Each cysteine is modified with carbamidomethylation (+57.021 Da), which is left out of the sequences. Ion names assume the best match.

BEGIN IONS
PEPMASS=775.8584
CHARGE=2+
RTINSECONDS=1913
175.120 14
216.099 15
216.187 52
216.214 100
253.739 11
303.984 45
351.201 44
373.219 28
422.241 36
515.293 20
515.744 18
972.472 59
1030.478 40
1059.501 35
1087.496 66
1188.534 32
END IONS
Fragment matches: 175.120 y1, 373.219 y3, 515.293 y5, 1030.478 y10, 515.744 y10(2+), 1087.496 y11, 1188.534 y12, 216.099 b3
Potential peptides:
1. AGSFTGPSDSEAAPTR | probable
PTMs: none; Chemical formula: C64H99N19O26; Calculated monoisotopic mass: 1549.7009 Da; Precursor mass error: +0.9 ppm; Backbone bonds with an ion: 7 of 15; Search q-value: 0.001; Measured neutral mass: 1549.702 Da

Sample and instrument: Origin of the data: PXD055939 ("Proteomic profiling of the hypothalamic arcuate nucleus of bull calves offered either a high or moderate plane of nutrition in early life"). The sample was obtained from Bos taurus. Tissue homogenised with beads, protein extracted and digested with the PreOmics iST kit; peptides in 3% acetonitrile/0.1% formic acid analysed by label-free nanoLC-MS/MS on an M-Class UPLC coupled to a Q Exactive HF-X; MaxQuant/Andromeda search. Sample conditions: material: hypothalamic arcuate nucleus. The enzyme used for digestion was trypsin. Ions fragmented via HCD.